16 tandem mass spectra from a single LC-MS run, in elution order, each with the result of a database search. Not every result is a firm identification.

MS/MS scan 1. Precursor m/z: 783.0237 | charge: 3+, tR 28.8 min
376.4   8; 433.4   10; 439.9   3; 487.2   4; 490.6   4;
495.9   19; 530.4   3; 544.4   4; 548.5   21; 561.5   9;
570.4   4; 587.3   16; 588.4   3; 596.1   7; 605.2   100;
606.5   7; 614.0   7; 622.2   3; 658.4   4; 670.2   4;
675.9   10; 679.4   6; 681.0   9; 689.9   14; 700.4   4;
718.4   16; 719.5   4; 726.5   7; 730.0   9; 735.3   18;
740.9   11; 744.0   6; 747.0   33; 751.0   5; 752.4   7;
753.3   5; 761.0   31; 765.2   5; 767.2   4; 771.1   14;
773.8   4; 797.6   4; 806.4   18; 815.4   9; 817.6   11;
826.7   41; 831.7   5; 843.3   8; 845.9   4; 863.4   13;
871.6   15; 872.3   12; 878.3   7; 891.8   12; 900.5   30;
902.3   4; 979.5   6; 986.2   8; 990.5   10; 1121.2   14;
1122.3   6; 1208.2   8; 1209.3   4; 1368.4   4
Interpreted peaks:
  376.4 y1
  433.4 y2
  548.5 y3
  605.2 y4
  718.4 y5
  878.3 y6
  439.9 y6(2+)
  979.5 y7
  570.4 y8(2+)
  614.0 y9(2+)
  679.4 y10(2+)
  902.3 y14(2+)
  544.4 b3
  658.4 b4
  843.3 b6
  990.5 b7
  495.9 b7(2+)
  1368.4 b10
  735.3 b11(2+)
  872.3 b13(2+)
  900.5 b14(2+)
  587.3 y4-H2O
  700.4 y5-H2O
  675.9 b10-H2O(2+)
  726.5 b11-H2O(2+)
  806.4 b12-H2O(2+)
  561.5 b8(2+) or y8-H2O(2+)
  815.4 b12(2+) or a6
  986.2 b16(2+) or y16-H2O(2+)
  719.5 y5 isotope
Sequence: [+229.1629]-QGENGQM[+15.9949]MSC[+57.0215]TC[+57.0215]LGN[+0.9840]GK[+229.1629]
Est. probability: 95%

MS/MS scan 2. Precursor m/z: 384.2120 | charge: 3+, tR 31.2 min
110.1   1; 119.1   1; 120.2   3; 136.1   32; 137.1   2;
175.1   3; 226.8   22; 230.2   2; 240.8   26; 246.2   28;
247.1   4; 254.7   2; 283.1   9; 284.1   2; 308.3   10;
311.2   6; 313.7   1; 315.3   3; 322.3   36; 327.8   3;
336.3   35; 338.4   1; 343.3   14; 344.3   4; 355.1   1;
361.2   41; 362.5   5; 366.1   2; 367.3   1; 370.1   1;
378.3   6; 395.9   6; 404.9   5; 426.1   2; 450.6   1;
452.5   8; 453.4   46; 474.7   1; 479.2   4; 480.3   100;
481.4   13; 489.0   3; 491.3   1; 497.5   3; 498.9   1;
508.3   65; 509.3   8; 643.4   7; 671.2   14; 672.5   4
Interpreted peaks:
  175.1 y1
  246.2 y2
  361.2 y3
  508.3 y4
  254.7 y4(2+)
  671.2 y5
  336.3 y5(2+)
  404.9 y6(2+)
  343.3 b1
  480.3 b2
  240.8 b2(2+)
  643.4 b3
  322.3 b3(2+)
  453.4 b5(2+)
  489.0 b6(2+)
  315.3 a1
  120.2 F immonium
  136.1 Y immonium
  481.4 b2 isotope
  509.3 y4 isotope
Sequence: [+229.1629]-LHYFN[+0.9840]AR
Est. probability: 85%

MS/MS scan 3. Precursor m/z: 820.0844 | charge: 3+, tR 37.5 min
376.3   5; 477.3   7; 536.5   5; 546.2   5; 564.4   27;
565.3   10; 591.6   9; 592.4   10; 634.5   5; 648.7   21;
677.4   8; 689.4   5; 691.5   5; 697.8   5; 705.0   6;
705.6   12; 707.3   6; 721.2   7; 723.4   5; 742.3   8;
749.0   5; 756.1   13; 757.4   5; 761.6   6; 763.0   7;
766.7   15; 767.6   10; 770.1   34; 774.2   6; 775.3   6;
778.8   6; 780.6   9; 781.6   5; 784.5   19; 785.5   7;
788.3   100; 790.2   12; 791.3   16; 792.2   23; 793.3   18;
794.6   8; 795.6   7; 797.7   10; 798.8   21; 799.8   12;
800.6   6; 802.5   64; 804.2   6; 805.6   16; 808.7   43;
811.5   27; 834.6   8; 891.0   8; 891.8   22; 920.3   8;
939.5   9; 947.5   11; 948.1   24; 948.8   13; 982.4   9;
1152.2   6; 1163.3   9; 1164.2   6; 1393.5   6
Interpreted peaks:
  376.3 y1
  477.3 y2
  564.4 y3
  677.4 y4
  791.3 y5
  723.4 b4
  780.6 b5
  591.6 b8(2+)
  648.7 b9(2+)
  705.6 b10(2+)
  770.1 b11(2+)
  834.6 b12(2+)
  891.8 b13(2+)
  948.1 b14(2+)
  982.4 b15-H2O(2+)
  565.3 y3 isotope
  781.6 b5 isotope
Sequence: [+229.1629]-IQHN[+0.9840]GNC[+57.0215]QLNEENLSTK[+229.1629]
Est. probability: 85%
Competing matches: [+229.1629]-IQ[+0.9840]HNGNC[+57.0215]QLNEENLSTK[+229.1629] (10%)
The peaks do not settle the modification site.

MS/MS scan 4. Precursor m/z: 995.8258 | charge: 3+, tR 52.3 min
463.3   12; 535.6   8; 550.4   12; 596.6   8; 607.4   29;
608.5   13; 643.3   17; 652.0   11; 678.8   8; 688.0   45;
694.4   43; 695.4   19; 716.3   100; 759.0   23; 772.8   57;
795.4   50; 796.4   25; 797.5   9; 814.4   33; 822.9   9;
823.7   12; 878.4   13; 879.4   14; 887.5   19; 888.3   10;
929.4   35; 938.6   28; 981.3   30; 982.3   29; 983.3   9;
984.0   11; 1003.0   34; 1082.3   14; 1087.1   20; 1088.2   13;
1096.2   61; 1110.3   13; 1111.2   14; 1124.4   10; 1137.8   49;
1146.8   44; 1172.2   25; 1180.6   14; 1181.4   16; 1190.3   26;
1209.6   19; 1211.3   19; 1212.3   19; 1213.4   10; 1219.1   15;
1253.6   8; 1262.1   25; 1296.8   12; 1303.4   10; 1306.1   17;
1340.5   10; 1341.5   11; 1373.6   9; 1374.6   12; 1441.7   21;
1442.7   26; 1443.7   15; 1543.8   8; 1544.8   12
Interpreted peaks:
  463.3 y2
  550.4 y3
  607.4 y4
  694.4 y5
  795.4 y6
  981.3 y7
  1340.5 y10
  1441.7 y11
  1374.6 b10
  688.0 b10(2+)
  716.3 b11(2+)
  1544.8 b12
  772.8 b12(2+)
  938.6 b15(2+)
  1003.0 b16(2+)
  1096.2 b17(2+)
  1146.8 b18(2+)
  1190.3 b19(2+)
  1262.1 b21(2+)
  1306.1 b22(2+)
  814.4 b13-H2O(2+)
  929.4 b15-H2O(2+)
  1087.1 b17-H2O(2+)
  1209.6 b20-H2O(2+)
  1296.8 b22-H2O(2+)
  608.5 y4 isotope
  695.4 y5 isotope
  796.4 y6 isotope
Sequence: [+229.1629]-VEHN[+0.9840]QSYSQAGITETEWTSGSSK[+229.1629]
Est. probability: 55%
Competing matches: [+229.1629]-VEHNQ[+0.9840]SYSQAGITETEWTSGSSK[+229.1629] (20%); [+229.1629]-VEHNQSYSQ[+0.9840]AGITETEWTSGSSK[+229.1629] (15%)
The peaks do not settle the modification site.

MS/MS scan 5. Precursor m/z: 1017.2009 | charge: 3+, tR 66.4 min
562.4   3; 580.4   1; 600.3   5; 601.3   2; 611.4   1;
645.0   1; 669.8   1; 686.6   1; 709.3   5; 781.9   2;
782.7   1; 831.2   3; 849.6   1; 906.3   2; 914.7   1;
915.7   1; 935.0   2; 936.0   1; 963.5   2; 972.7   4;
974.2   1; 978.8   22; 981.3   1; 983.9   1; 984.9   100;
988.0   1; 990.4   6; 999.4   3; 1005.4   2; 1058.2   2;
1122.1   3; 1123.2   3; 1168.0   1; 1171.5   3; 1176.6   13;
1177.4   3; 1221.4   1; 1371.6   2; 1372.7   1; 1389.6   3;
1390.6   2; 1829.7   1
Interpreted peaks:
  600.3 y5
  831.2 y13(2+)
  1171.5 y21(2+)
  709.3 b4
  1389.6 b12
  781.9 y13-H3PO4(2+)
  1122.1 y21-H3PO4(2+)
  1176.6 b20-H3PO4(2+)
  984.9 p-H3PO4(3+)
  601.3 y5 isotope
  1390.6 b12 isotope
Sequence: [+229.1629]-VNHEPEPAGGATPGATLPK[+229.1629]S[+79.9663]PSQLR
Est. probability: 95%

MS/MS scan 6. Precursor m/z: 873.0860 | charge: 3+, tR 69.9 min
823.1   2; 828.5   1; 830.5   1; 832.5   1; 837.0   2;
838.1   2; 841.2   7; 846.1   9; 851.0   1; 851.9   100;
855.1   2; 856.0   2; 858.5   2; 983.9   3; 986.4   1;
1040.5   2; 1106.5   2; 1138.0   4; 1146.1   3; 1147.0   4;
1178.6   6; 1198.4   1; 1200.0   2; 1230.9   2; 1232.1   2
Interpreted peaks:
  1138.0 y20(2+)
  983.9 b16(2+)
  1178.6 b19(2+)
  846.1 b14-H2O(2+)
Sequence: [+229.1629]-LSSEMNTSTVN[+0.9840]SAREELM[+15.9949]ESR
Est. probability: 15%
Competing matches: [+229.1629]-LSSEMN[+0.9840]TSTVNSAREELM[+15.9949]ESR (15%); [+229.1629]-LSSEMNTSTVNSAREELM[+15.9949]ESR selected as M+1 (5%)

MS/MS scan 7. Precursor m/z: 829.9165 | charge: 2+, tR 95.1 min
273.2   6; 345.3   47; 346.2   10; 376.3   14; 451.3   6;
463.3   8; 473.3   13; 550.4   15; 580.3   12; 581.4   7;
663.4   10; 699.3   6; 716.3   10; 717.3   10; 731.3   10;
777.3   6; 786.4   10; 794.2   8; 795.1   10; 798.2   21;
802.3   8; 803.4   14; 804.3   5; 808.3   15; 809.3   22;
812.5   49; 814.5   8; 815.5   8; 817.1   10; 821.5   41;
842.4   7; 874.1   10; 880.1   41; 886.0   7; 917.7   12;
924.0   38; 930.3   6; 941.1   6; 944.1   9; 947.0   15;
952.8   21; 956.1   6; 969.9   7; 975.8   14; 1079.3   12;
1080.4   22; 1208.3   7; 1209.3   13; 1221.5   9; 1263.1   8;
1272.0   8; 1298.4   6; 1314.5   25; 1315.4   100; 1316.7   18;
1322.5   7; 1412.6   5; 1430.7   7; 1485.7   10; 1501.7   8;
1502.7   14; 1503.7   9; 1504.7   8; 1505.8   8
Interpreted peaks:
  451.3 y3
  580.3 y4
  1314.5 y11
  345.3 b1
  716.3 b5
  803.4 b6
  1079.3 b8
  463.3 y7-H2O(2+)
  699.3 b5-NH3
  786.4 b6-NH3
  804.3 b6 isotope
Sequence: [+229.1629]-N[+0.9840]NSGLSFEELYR
Est. probability: 25%

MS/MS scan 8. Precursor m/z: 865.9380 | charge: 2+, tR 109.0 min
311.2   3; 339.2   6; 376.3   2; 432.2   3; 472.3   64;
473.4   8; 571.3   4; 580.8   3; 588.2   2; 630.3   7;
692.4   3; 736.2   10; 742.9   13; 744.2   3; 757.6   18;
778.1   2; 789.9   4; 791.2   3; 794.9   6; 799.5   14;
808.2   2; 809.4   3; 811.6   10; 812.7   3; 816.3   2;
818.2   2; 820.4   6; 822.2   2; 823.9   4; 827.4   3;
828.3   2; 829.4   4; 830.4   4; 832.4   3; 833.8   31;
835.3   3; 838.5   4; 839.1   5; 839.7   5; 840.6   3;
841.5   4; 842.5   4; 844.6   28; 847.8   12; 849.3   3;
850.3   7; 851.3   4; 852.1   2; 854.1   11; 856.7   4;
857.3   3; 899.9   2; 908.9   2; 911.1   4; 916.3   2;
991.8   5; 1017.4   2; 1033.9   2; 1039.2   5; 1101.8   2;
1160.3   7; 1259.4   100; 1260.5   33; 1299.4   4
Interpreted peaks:
  472.3 y5
  571.3 y6
  854.1 y9
  911.1 y10
  1039.2 y11
  1299.4 y13
  432.2 b2
  820.4 b5
  1160.3 b9
  1259.4 b10
  849.3 a6
  473.4 y5 isotope
  1260.5 b10 isotope
Sequence: [+229.1629]-MAPYQGPDAVPGALD
Est. probability: 99%

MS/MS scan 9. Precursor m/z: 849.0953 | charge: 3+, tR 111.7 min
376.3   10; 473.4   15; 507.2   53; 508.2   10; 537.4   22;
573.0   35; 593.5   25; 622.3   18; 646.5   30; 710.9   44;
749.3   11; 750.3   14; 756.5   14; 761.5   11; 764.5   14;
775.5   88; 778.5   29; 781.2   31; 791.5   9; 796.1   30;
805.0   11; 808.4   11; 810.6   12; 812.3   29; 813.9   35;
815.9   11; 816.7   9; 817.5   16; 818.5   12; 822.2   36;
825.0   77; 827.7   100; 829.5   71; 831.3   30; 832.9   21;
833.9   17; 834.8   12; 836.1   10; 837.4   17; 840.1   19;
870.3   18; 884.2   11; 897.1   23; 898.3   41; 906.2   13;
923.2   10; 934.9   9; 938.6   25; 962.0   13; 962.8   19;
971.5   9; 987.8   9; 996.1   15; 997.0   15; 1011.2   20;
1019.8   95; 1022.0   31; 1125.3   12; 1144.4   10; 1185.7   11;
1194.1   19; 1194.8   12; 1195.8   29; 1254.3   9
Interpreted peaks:
  507.2 y4
  622.3 y5
  750.3 y6
  473.4 b4(2+)
  537.4 b5(2+)
  573.0 b6(2+)
  646.5 b7(2+)
  710.9 b8(2+)
  775.5 b9(2+)
  825.0 b10(2+)
  898.3 b11(2+)
  962.8 b12(2+)
  1019.8 b13(2+)
  1011.2 b13-H2O(2+)
  508.2 y4 isotope
Sequence: [+229.1629]-DK[+229.1629]NEQAFEEVFQN[+0.9840]ANFR
Est. probability: 95%

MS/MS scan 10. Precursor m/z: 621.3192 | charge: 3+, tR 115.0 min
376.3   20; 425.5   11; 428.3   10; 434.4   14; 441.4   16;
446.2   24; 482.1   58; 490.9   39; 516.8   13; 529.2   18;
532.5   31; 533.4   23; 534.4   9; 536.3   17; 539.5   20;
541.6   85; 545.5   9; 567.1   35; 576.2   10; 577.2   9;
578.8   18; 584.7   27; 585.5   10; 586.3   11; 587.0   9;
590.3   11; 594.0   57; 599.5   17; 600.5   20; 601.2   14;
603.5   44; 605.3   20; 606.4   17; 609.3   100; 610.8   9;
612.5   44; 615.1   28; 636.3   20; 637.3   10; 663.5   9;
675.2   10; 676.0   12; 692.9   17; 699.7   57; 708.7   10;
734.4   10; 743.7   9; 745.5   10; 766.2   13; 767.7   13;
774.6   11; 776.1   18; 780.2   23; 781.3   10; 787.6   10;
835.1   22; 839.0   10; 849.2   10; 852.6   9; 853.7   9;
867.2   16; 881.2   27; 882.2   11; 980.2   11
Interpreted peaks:
  446.2 y4
  780.2 y7
  881.2 y8
  441.4 y8(2+)
  766.2 b4
  541.6 b7(2+)
  787.6 b12(2+)
  532.5 b7-H2O(2+)
  609.3 a3
  612.5 b8-H2O(2+) or y11(2+)
  615.1 p-H2O(3+)
  781.3 y7 isotope
  882.2 y8 isotope
Sequence: [+229.1629]-M[+15.9949]LFETLTC[+57.0215]SSGTLR selected as M+1
Est. probability: 98%

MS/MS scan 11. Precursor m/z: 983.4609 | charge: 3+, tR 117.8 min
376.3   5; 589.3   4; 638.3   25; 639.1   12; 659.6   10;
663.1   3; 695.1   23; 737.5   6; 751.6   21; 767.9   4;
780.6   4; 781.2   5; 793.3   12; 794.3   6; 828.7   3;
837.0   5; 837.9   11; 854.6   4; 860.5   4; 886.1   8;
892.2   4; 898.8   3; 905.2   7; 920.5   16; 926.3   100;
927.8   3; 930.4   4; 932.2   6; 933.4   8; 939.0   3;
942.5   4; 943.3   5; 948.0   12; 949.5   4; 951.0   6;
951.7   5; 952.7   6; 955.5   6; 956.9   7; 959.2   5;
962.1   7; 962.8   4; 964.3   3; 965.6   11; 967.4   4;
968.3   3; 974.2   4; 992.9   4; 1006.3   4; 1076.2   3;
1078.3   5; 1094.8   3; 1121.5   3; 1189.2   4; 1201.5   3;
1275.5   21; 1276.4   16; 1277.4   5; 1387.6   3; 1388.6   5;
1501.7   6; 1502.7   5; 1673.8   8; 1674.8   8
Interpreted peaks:
  1673.8 y16
  886.1 y17(2+)
  1189.2 y24(2+)
  793.3 y24(3+)
  854.6 b6
  1121.5 b9
  1275.5 b11
  638.3 b11(2+)
  1387.6 b26(2+)
  695.1 y13(2+) or b12(2+)
  1276.4 b11 isotope
  1674.8 y16 isotope
Sequence: [+229.1629]-GERGPQGPP[+15.9949]GPP[+15.9949]GDDGMRGEDGEIGPR
Est. probability: 25%
Competing matches: [+229.1629]-GERGPQGP[+15.9949]PGPP[+15.9949]GDDGMRGEDGEIGPR (5%); [+229.1629]-GERGP[+15.9949]QGPPGPP[+15.9949]GDDGMRGEDGEIGPR (5%)
The peaks do not settle the modification site.

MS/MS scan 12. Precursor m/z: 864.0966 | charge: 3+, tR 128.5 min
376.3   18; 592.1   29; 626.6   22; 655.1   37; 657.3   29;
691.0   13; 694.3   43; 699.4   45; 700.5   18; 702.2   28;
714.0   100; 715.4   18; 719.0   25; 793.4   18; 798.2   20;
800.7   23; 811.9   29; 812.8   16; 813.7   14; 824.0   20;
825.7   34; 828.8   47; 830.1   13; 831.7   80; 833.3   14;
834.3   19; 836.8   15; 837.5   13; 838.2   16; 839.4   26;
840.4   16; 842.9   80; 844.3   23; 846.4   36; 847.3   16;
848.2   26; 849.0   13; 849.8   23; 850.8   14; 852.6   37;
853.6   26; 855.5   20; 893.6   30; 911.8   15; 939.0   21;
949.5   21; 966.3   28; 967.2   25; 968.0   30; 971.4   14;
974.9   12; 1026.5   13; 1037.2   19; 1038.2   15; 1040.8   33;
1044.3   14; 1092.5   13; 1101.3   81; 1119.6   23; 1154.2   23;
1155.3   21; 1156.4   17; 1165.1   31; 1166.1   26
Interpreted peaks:
  657.3 y7
  714.0 y8
  1037.2 y10
  699.4 b4
  966.3 b7
  939.0 b15(2+)
  1044.3 b18(2+)
  1101.3 b19(2+)
  700.5 b4 isotope
  1038.2 y10 isotope
Sequence: [+229.1629]-LQVEPAVDTSGVQC[+57.0215]YGPGIEGQG
Est. probability: 65%

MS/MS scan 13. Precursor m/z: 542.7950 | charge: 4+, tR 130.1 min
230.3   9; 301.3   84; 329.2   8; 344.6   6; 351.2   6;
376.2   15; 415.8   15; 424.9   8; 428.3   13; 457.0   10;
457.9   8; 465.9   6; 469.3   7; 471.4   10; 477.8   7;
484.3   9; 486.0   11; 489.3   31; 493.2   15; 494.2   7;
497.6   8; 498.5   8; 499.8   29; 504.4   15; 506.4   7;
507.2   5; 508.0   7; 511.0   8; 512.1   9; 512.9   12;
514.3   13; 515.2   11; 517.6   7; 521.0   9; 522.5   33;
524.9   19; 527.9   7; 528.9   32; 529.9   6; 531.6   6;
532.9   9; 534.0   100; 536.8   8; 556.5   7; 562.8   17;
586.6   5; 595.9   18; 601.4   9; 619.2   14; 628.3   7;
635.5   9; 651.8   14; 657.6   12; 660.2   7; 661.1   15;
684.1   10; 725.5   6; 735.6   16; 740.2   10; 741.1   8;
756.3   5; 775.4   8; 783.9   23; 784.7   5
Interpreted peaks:
  376.2 y1
  504.4 y2
  601.4 y3
  301.3 y3(2+)
  522.5 y7(2+)
  595.9 y8(2+)
  489.3 b7(2+)
  562.8 b8(2+)
  684.1 b10(2+)
  783.9 b12(2+)
Sequence: [+229.1629]-DVSSTEEFLELSPQK[+229.1629] selected as M+1
Est. probability: 99%

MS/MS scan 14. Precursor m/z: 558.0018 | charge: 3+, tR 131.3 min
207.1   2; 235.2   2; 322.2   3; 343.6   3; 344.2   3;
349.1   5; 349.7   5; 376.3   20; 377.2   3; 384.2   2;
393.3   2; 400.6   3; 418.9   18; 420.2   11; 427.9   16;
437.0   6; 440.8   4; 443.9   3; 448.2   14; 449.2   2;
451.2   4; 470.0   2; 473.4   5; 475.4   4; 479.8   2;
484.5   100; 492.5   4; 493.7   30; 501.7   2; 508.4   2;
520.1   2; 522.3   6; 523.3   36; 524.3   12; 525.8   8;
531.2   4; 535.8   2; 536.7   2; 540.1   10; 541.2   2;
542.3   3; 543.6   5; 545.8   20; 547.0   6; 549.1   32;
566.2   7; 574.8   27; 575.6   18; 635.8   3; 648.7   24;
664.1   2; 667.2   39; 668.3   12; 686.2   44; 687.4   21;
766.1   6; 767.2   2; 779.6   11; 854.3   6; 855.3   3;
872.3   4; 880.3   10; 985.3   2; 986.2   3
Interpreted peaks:
  376.3 y1
  523.3 y2
  686.2 y3
  443.9 y5(2+)
  344.2 b1
  349.7 b5(2+)
  393.3 b6(2+)
  872.3 b7
  493.7 b8(2+)
  574.8 b9(2+)
  648.7 b10(2+)
  427.9 b7-H2O(2+)
  484.5 b8-H2O(2+)
  377.2 y1 isotope
  524.3 y2 isotope
  687.4 y3 isotope
Sequence: [+229.1629]-NVLAASSIYFK[+229.1629] selected as M+1
Est. probability: 50%
Competing matches: [+229.1629]-NVLAASSLYFK[+229.1629] selected as M+1 (50%)
Mass alone cannot separate the I and L versions.

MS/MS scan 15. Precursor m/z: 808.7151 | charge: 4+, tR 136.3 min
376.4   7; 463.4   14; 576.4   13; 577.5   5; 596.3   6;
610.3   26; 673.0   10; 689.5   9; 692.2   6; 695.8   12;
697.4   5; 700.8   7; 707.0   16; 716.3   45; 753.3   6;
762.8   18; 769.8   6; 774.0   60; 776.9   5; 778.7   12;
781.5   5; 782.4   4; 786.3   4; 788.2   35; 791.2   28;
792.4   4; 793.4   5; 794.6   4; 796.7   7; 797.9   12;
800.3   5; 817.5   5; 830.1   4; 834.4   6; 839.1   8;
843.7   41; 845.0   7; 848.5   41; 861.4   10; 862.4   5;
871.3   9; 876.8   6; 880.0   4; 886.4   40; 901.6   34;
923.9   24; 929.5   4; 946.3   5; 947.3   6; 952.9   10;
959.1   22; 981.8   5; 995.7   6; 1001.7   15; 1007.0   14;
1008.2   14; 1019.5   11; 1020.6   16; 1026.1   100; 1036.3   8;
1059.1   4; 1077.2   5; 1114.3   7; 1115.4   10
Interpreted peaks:
  376.4 y1
  463.4 y2
  576.4 y3
  689.5 y4
  817.5 y5
  843.7 y11(2+)
  1007.0 y14(2+)
  791.2 y15(3+)
  610.3 b6(2+)
  774.0 b9(2+)
  707.0 b12(3+)
  848.5 b16(3+)
  886.4 b17(3+)
  716.3 b8(2+) or b4-NH3
  577.5 y3 isotope
Sequence: [+229.1629]-Q[+0.9840]STWEK[+229.1629]PDDLK[+229.1629]TPAEQLLSK[+229.1629]
Est. probability: 60%
Competing matches: [+229.1629]-QSTWEK[+229.1629]PDDLK[+229.1629]TPAEQLLSK[+229.1629] selected as M+1 (25%)

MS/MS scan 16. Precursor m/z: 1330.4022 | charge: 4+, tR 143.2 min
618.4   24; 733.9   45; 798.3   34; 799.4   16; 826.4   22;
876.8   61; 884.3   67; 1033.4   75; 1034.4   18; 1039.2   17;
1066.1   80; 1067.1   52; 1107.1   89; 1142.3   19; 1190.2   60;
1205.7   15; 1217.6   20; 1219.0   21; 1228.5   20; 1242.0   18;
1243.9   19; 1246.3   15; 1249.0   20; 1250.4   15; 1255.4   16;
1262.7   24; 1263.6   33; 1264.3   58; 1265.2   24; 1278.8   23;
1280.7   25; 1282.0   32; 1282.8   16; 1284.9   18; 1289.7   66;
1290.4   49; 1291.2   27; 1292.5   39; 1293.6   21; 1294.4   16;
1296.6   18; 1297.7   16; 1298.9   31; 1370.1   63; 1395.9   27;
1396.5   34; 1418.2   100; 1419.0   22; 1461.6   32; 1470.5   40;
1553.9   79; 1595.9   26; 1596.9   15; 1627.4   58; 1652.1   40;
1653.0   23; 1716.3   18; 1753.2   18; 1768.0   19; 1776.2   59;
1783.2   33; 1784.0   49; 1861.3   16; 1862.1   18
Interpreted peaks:
  733.9 y2
  1262.7 y6
  1652.1 y9
  1753.2 y10
  1190.2 y16(2+)
  1290.4 y18(2+)
  1396.5 y20(2+)
  1776.2 y28(2+)
  1242.0 y30(3+)
  1418.2 y33(3+)
  618.4 b3
  1595.9 b10
  1768.0 b12
  1107.1 b16(2+)
  1264.3 b20(2+)
  1370.1 b22(2+)
  1470.5 b24(2+)
  1783.2 b30(2+)
  1255.4 b20-H2O(2+)
  1596.9 b10 isotope
Sequence: [+229.1629]-MQELYGDGK[+229.1629]DGDTQTDAGGEPDSLGQQPTDTPYEWDLDK[+229.1629]K[+229.1629] selected as M+1
Est. probability: 90%

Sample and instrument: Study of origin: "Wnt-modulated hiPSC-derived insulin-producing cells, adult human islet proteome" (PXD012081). Species: Homo sapiens. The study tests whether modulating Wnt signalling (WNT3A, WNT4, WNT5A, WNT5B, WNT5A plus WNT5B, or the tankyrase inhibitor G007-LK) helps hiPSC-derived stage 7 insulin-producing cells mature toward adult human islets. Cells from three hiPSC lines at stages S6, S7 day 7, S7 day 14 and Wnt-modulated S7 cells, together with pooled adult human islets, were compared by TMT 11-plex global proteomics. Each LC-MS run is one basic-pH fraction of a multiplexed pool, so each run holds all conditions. Conditions of this sample: run type: fraction series; material: hiPSC-derived pancreatic endocrine cells and adult pancreatic islets (mixed in TMT pool); extract: basic pH reversed-phase peptide fraction. The protease used was trypsin. For these measurements the instrument was Orbitrap Fusion and fragmentation was done by CID. Fragment tolerance: 0.5 m/z.